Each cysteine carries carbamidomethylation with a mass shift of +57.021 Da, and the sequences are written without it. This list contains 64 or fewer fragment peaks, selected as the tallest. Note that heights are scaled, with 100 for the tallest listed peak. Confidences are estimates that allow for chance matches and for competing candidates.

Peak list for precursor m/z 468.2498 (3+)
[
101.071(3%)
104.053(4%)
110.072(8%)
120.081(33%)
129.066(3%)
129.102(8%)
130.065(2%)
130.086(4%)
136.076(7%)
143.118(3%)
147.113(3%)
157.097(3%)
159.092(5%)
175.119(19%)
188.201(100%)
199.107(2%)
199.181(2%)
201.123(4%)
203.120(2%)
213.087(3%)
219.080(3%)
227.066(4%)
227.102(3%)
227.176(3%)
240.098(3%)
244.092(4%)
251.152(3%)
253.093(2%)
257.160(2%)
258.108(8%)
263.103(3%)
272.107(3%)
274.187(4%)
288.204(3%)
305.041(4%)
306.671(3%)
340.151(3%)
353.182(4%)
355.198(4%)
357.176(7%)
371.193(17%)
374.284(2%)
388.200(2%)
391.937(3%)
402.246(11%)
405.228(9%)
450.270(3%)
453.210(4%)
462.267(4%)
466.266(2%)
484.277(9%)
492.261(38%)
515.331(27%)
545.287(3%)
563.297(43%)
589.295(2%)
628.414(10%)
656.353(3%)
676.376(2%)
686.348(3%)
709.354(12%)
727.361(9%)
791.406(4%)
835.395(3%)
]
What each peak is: y1 at 175.119; y2 at 274.187; y3 at 405.228; y3²⁺ at 203.120; y4 at 492.261; y5 at 563.297; y6 at 676.376; y7 at 791.406; b2 at 258.108; b3 at 371.193; b4 at 484.277; b6 at 727.361; y2-NH3 at 257.160; y3-NH3 at 388.200; y5-H2O at 545.287; b2-H2O at 240.098; b3-H2O at 353.182; b4-H2O at 466.266; b6-H2O at 709.354; a1 at 101.071; internal IQD at 357.176; imm. M at 104.053
Best hit: QEIIQDLASMVR (99%)
Mods: none; Bonds covered: 10 of 11; Species: Homo sapiens

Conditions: Sample species: Homo sapiens. Recorded for this sample: material: kidney tissue; method: LC-MS/MS, Q Exactive HF. The peptides result from digestion with trypsin. The spectra were recorded with HCD fragmentation.